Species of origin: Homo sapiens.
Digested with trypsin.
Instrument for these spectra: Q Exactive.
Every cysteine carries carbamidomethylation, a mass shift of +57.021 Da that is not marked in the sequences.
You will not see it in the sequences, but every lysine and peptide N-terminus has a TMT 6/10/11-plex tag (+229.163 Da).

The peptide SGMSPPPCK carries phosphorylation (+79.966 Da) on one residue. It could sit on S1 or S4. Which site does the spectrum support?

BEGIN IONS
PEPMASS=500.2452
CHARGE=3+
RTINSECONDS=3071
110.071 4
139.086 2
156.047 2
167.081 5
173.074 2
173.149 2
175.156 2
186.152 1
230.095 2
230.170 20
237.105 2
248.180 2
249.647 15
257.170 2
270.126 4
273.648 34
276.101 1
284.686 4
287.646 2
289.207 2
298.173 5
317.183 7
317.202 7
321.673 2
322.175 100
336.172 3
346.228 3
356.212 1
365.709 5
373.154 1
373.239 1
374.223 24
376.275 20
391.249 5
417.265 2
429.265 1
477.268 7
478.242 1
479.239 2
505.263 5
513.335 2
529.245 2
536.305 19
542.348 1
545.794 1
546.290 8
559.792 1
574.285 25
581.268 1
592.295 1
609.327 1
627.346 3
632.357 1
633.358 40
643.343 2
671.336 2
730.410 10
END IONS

The peptide is SGMS[+79.9663]PPPCK, with the modification on S4. The evidence from b(1) at 317.202, b(2) at 374.223 and b(3) at 505.263 fits S4 and not S1.

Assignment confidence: confident
Identified fragments: 376.275 [y(1) +K], 536.305 [y(2) +C], 633.358 [y(3) +P], 317.183 [y(3)(2+)], 730.410 [y(4) +P], 365.709 [y(4)(2+)], 317.202 [b(1) +S], 374.223 [b(2) +G], 505.263 [b(3) +M], 356.212 [b(2)-H2O], 574.285 [b(4)-H3PO4], 671.336 [b(5)-H3PO4], 289.207 [a(1)], 346.228 [a(2)], 477.268 [a(3)], 230.170 [intact tag]